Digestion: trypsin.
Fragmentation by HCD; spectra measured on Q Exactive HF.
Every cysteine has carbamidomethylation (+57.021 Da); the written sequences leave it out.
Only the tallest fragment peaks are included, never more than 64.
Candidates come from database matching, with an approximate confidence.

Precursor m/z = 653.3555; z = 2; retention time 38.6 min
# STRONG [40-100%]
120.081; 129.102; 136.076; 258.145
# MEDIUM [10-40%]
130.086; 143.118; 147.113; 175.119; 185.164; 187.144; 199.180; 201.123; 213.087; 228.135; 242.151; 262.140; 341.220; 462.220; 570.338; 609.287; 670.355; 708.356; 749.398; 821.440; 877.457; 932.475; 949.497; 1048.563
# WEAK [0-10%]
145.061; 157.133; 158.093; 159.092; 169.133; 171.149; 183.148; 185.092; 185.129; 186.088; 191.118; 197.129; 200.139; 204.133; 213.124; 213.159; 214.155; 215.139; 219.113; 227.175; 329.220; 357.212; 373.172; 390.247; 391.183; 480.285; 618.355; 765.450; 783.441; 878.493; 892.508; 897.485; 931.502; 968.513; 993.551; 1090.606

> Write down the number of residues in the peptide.
A total of 12 residues.

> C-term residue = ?
Lysine, K.

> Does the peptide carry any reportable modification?
None to report.

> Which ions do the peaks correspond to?
147.11 [y1], 262.14 [y2], 391.18 [y3], 462.22 [y4], 609.29 [y5], 708.36 [y6], 821.44 [y7], 949.50 [y8], 1048.56 [y9], 145.06 [b2], 258.15 [b3], 357.21 [b4], 129.10 [y1-H2O], 130.09 [y1-NH3], 373.17 [y3-H2O], 932.48 [y8-NH3], 329.22 [a4], 185.16 [internal-LV-CO], 191.12 [internal-FA-CO], 200.14 [internal-VQ-CO], 213.16 [internal-LV], 214.16 [internal-QL-CO], 219.11 [internal-FA], 228.14 [internal-VQ], 242.15 [internal-QL], 341.22 [internal-LVQ], 120.08 [imm F]

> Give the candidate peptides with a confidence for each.
SGLVQLVFAEDK
Confidence: 0.99

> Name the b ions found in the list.
b2, b3 and b4.